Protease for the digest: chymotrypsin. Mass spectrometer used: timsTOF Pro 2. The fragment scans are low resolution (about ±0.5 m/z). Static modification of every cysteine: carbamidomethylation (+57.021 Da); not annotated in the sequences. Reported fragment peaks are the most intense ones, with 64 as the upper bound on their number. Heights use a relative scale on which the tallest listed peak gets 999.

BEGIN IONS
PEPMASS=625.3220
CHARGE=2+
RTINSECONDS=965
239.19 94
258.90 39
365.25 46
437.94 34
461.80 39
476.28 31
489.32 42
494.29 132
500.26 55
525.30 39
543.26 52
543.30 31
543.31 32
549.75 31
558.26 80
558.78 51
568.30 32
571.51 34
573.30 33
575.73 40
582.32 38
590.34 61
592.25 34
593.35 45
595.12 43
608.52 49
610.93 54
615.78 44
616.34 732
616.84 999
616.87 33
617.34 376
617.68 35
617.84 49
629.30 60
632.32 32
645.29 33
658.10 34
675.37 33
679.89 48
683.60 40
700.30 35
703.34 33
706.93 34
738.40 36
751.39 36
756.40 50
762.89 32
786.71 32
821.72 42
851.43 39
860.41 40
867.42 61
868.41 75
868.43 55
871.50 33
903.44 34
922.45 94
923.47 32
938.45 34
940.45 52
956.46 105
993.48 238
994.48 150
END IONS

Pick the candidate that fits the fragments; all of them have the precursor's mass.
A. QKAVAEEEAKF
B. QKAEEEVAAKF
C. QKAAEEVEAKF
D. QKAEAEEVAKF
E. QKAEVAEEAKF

Option C. b and y ions matched: 8 for A, 6 for B, 10 for C, 8 for D and 8 for E.

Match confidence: 99%
Fragment ions:
mz,ion
365.25,y3
494.29,y4
593.35,y5
851.43,y7
922.45,y8
993.48,y9
756.40,b7
956.46,b9
476.28,y4-H2O
239.19,b2-H2O
738.40,b7-H2O
867.42,b8-H2O
868.41,b8-NH3
938.45,b9-H2O
500.26,a5
629.30,a6
616.34,parent-H2O^2
923.47,y8 iso1
994.48,y9 iso1